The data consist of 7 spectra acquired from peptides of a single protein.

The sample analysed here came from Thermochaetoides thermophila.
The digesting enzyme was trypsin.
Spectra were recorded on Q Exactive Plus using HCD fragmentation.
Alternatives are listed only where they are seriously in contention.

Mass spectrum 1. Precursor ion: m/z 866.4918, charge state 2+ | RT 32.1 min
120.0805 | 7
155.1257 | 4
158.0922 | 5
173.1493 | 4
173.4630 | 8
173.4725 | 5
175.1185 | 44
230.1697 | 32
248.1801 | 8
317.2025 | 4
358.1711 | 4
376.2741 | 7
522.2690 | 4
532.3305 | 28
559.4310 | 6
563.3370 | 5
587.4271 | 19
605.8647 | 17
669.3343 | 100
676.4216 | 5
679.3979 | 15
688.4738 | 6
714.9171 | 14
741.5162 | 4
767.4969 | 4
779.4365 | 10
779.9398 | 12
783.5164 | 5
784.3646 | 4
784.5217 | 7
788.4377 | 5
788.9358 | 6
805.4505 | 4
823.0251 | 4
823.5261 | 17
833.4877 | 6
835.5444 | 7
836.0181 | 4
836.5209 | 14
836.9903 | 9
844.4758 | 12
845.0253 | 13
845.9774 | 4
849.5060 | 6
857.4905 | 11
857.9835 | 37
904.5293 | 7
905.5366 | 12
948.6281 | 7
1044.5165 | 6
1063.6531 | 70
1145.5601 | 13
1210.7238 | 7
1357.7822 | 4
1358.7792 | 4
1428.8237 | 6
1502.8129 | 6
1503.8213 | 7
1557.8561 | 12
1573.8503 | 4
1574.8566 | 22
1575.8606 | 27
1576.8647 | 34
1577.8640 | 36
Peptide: [TMT6plex]-K[TMT6plex]TFLDFFAER
ID confidence: confident
What each peak is:
immonium F: 120.0805
y1-NH3: 158.0922
y1: 175.1185
intact tag: 230.1697
y3-NH3: 358.1711
y4: 522.2690
b5^2+: 532.3305
a1: 559.4310
b1: 587.4271
b6^2+: 605.8647
y5: 669.3343
b7^2+: 679.3979
b2: 688.4738
b8^2+: 714.9171
b9^2+: 779.4365
b9^2+ isotope: 779.9398
y6: 784.3646
b3: 835.5444
parent-H2O^2+: 857.4905
parent-NH3^2+: 857.9835
b4: 948.6281
y8: 1044.5165
b5: 1063.6531
y9: 1145.5601
b6: 1210.7238
b7: 1357.7822
b7 isotope: 1358.7792
b8: 1428.8237
b9: 1557.8561

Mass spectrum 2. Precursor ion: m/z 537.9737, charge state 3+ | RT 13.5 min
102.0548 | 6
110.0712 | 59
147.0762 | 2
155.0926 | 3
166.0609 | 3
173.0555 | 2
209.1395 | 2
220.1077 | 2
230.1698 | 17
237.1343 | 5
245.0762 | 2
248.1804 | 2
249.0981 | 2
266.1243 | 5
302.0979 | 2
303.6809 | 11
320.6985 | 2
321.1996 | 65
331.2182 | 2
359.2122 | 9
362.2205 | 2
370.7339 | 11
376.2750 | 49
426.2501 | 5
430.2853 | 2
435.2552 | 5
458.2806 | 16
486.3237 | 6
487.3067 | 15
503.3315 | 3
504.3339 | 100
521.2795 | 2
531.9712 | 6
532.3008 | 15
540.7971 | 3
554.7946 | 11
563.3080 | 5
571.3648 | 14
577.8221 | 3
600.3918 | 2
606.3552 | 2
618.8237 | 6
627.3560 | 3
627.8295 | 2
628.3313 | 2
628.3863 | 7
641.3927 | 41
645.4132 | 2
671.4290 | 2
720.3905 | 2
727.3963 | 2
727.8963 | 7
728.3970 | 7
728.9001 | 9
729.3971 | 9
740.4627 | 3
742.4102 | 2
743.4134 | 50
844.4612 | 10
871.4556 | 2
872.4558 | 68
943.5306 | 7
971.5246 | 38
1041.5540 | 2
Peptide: [TMT6plex]-EVLGDEVHQK[TMT6plex]
ID confidence: confident
What each peak is:
immonium E: 102.0548
immonium H: 110.0712
int GD: 173.0555
int VH-CO: 209.1395
intact tag: 230.1698
int VH: 237.1343
int DE: 245.0762
int HQ: 266.1243
int GDE: 302.0979
y3^2+: 321.1996
a1: 331.2182
b1: 359.2122
y4-NH3^2+: 362.2205
y4^2+: 370.7339
y1: 376.2750
y5-H2O^2+: 426.2501
a2: 430.2853
y5^2+: 435.2552
b2: 458.2806
y2-H2O: 486.3237
y2-NH3: 487.3067
y2: 504.3339
y7^2+: 521.2795
parent-H2O^3+: 531.9712
parent-NH3^3+: 532.3008
b8^2+: 554.7946
b3: 571.3648
y8^2+: 577.8221
a4: 600.3918
b9^2+: 618.8237
y9^2+: 627.3560
b4: 628.3863
y3: 641.3927
y4: 740.4627
b5: 743.4134
a6: 844.4612
b6: 872.4558
a7: 943.5306
b7: 971.5246
y7: 1041.5540

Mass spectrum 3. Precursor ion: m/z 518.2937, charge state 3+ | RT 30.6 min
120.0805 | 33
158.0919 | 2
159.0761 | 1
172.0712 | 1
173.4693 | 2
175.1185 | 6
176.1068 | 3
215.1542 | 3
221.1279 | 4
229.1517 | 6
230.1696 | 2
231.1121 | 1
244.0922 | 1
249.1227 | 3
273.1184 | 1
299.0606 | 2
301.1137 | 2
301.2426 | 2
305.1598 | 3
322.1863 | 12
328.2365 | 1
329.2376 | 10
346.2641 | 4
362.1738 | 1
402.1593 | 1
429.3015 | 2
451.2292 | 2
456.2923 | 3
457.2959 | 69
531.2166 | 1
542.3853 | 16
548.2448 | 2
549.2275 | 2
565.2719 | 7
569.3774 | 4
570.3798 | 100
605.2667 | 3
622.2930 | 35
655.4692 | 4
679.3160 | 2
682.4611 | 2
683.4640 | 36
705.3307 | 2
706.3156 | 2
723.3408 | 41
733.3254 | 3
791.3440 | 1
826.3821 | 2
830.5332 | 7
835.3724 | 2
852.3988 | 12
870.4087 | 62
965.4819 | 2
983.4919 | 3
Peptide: [TMT6plex]-VQLIFTGNEFR
ID confidence: confident
What each peak is:
immonium F: 120.0805
y1-NH3: 158.0919
int TG: 159.0761
int GN: 172.0712
y1: 175.1185
int FT-CO: 221.1279
intact tag: 230.1696
int FT-H2O: 231.1121
int NE: 244.0922
int FT: 249.1227
int TGN: 273.1184
int GNE: 301.1137
a1: 301.2426
y2-NH3: 305.1598
y2: 322.1863
b1: 329.2376
y6^2+: 362.1738
int TGNE: 402.1593
a2: 429.3015
y3: 451.2292
b2: 457.2959
a3: 542.3853
y4-NH3: 548.2448
y4: 565.2719
b3: 570.3798
y5-NH3: 605.2667
y5: 622.2930
a4: 655.4692
b4: 683.4640
y6-H2O: 705.3307
y6-NH3: 706.3156
y6: 723.3408
b5: 830.5332
y7-H2O: 852.3988
y7: 870.4087
y8-H2O: 965.4819
y8: 983.4919

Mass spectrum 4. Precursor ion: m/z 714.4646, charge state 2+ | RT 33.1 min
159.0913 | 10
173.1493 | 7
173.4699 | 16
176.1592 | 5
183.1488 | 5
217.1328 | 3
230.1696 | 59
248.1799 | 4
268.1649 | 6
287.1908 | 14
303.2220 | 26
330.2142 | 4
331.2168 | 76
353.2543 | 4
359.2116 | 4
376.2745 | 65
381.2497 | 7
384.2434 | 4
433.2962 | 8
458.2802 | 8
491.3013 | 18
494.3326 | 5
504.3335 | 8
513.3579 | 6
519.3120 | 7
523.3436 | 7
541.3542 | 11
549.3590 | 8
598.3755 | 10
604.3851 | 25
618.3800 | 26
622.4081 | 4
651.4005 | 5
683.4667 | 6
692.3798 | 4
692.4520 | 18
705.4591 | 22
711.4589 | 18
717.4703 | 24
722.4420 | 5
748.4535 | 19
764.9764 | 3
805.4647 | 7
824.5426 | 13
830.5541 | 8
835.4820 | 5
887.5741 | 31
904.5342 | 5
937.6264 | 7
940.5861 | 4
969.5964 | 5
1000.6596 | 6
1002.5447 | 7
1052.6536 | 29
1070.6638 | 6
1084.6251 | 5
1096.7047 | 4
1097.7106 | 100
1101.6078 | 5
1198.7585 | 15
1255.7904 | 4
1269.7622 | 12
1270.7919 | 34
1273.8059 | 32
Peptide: [TMT6plex]-TPLGLLLDK[TMT6plex]
ID confidence: confident
What each peak is:
intact tag: 230.1696
int PLG: 268.1649
a1: 303.2220
b1: 331.2168
y1: 376.2745
int PLGL: 381.2497
y2: 491.3013
int PLGLL: 494.3326
a3: 513.3579
b3-H2O: 523.3436
b3: 541.3542
y8^2+: 549.3590
b4: 598.3755
y3: 604.3851
a5: 683.4667
parent-H2O^2+: 705.4591
b5: 711.4589
y4: 717.4703
b6: 824.5426
y5: 830.5541
y6: 887.5741
b7: 937.6264
y7: 1000.6596
b8: 1052.6536
y8: 1097.7106
Probably co-isolated: [TMT6plex]-IDSFIVFK[TMT6plex] (2+), giving b2 458.2802, y3 622.4081, b4 692.3798, b5 805.4647, b6 904.5342, y6 969.5964, y7 1084.6251

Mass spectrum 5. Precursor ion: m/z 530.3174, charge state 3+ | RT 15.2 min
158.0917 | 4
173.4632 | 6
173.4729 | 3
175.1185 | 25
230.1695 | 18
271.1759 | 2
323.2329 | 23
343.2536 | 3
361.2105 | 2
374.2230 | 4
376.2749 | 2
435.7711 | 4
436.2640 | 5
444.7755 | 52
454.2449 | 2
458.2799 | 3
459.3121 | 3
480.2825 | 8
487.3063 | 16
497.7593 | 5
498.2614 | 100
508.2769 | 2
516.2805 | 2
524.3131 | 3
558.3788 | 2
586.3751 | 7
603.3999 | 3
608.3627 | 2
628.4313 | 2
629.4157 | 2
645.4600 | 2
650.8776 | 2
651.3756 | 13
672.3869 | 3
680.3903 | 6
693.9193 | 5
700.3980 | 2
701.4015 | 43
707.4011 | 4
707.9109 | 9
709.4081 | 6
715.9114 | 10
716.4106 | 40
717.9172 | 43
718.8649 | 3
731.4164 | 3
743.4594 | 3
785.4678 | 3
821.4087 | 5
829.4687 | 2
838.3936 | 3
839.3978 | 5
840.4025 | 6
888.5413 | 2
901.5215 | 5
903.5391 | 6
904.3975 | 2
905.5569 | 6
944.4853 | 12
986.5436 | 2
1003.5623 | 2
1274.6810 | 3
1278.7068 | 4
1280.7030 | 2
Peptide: [TMT6plex]-GSLVDQDK[TMT6plex]LR
ID confidence: confident
What each peak is:
y1-NH3: 158.0917
y1: 175.1185
intact tag: 230.1695
y2-NH3: 271.1759
y3^2+: 323.2329
b2: 374.2230
y5-H2O^2+: 435.7711
y5-NH3^2+: 436.2640
y5^2+: 444.7755
a3: 459.3121
b3: 487.3063
parent-H2O^3+: 524.3131
a4: 558.3788
b4: 586.3751
y8^2+: 608.3627
y3-NH3: 628.4313
y3: 645.4600
b8^2+: 651.3756
b5: 701.4015
b9^2+: 707.9109
y4-NH3: 743.4594
y5: 888.5413
b7: 944.4853
y6-NH3: 986.5436
y6: 1003.5623

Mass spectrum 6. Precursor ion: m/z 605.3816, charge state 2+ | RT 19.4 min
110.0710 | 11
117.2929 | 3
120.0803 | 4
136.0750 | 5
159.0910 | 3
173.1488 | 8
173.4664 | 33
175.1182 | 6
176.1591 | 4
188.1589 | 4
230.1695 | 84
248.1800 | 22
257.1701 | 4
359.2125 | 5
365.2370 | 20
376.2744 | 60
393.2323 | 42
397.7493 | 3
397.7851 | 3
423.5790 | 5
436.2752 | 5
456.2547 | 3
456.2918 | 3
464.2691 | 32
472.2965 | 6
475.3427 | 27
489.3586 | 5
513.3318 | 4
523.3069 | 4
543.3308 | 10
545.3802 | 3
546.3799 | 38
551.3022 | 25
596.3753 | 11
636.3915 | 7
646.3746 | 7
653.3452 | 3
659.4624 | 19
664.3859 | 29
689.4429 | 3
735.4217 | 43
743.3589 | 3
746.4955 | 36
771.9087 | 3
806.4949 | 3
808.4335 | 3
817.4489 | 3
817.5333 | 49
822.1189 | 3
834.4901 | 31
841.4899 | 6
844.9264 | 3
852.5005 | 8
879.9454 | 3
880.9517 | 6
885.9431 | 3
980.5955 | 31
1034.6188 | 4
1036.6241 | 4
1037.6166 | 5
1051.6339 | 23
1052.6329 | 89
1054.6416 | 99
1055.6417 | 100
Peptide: [TMT6plex]-YASLAVK[TMT6plex]
ID confidence: confident
What each peak is:
immonium Y: 136.0750
intact tag: 230.1695
a1: 365.2370
y1: 376.2744
b1: 393.2323
a2: 436.2752
b2: 464.2691
y2: 475.3427
a3: 523.3069
y3: 546.3799
b3: 551.3022
parent-H2O^2+: 596.3753
a4: 636.3915
b4-H2O: 646.3746
y4: 659.4624
b4: 664.3859
b5: 735.4217
y5: 746.4955
a6: 806.4949
y6: 817.5333
b6: 834.4901

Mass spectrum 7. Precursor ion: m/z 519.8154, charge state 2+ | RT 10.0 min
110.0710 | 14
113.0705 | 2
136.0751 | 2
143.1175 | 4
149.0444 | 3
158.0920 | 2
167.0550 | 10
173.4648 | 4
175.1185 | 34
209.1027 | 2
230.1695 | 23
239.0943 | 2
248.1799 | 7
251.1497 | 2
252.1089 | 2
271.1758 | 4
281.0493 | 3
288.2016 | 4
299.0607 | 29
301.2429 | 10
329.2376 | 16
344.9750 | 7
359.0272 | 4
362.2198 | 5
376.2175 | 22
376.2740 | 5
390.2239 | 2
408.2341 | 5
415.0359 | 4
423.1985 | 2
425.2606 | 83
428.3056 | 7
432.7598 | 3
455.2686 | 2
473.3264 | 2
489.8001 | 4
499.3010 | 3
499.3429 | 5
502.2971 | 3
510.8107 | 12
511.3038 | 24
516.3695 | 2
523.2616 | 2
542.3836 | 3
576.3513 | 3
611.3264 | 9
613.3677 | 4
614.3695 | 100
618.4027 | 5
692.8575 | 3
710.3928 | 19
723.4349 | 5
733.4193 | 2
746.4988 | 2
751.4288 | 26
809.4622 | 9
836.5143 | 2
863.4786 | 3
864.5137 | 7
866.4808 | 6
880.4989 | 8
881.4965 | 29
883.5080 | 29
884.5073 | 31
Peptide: [TMT6plex]-VVADHIR
ID confidence: confident
What each peak is:
immonium H: 110.0710
y1-NH3: 158.0920
y1: 175.1185
intact tag: 230.1695
int HI: 251.1497
y2-NH3: 271.1758
y2: 288.2016
a1: 301.2429
b1: 329.2376
b5^2+: 376.2175
y3-NH3: 408.2341
int VADH: 423.1985
y3: 425.2606
b2: 428.3056
b6^2+: 432.7598
b3: 499.3429
parent-H2O^2+: 510.8107
parent-NH3^2+: 511.3038
y4-NH3: 523.2616
y5: 611.3264
b4: 614.3695
y6: 710.3928
a5: 723.4349
b5-H2O: 733.4193
b5: 751.4288
a6: 836.5143
b6: 864.5137

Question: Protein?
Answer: Alanine--tRNA ligase (ALA1, G0SF58, Chaetomium thermophilum).

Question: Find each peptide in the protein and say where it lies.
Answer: KTFLDFFAER (159-168), VVADHIR (444-450), YASLAVK (544-550), VQLIFTGNEFR (647-657), TPLGLLLDK (667-675), EVLGDEVHQK (757-766), GSLVDQDKLR (767-776).

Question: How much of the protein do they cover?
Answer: 64/1105 residues (6%).